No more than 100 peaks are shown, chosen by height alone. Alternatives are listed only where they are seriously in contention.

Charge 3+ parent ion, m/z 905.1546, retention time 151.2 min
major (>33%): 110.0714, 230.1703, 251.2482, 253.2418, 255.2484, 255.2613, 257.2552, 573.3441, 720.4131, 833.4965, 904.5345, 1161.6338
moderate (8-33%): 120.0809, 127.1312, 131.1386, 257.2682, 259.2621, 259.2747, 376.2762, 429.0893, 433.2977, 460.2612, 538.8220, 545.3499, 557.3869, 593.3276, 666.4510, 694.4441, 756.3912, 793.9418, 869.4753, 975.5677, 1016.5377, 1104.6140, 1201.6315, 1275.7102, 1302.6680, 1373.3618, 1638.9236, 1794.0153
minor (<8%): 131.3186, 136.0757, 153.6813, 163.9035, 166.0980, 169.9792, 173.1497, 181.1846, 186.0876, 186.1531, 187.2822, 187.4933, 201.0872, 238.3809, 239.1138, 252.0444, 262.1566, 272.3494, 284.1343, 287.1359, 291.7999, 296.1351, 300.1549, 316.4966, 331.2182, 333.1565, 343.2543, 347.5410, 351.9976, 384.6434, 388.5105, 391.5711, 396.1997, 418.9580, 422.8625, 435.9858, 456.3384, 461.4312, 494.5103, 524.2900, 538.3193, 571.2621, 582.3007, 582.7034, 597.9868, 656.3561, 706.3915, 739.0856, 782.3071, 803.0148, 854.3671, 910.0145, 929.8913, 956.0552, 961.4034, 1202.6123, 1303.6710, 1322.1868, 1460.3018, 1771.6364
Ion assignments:
- 110.07: imm H
- 120.08: imm F
- 127.13: reporter ion
- 131.14: reporter ion
- 136.08: imm Y
- 186.09: int GQ
- 201.09: int AE
- 230.17: tag ion
- 239.11: int HT
- 287.14: int TGQ
- 296.14: int HTG
- 300.15: int EGI
- 331.22: b1
- 333.16: int GQF
- 376.28: y1
- 433.30: y2
- 460.26: b2
- 545.35: a3
- 573.34: b3
- 593.33: y3
- 706.39: b11^2
- 720.41: b4
- 756.39: y4
- 833.50: b5
- 869.48: y5
- 975.57: b7
- 1016.54: y6
- 1104.61: b8
- 1161.63: b9
- 1201.63: y8
- 1302.67: y9
- 1303.67: y9 iso1
Best hit: [+229.1629]-TELFIAAEGIHTGQFIYC[+57.0215]GK[+229.1629]
Match probability: 99%
Cleavages seen: 16 of 19
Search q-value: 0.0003
From protein: Large ribosomal subunit protein uL2 (A0A3Q2GL56)
Location: 73-92
Species: Cyprinodon variegatus
Residues whose order the peaks leave open: I10-H11, G13-Q14

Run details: Derived from Cyprinodon variegatus. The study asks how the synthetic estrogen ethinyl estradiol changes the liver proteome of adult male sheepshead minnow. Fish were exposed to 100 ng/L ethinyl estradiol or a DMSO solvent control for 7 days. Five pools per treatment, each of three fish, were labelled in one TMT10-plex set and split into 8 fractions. Sample details: run type: fraction series; material: liver; sex: male; TMT mix: 5 ethinyl estradiol 100 ng/L pools and 5 solvent control (DMSO) pools; time: 7 days exposure. Proteins were digested with trypsin. MS instrument: LTQ Orbitrap Elite.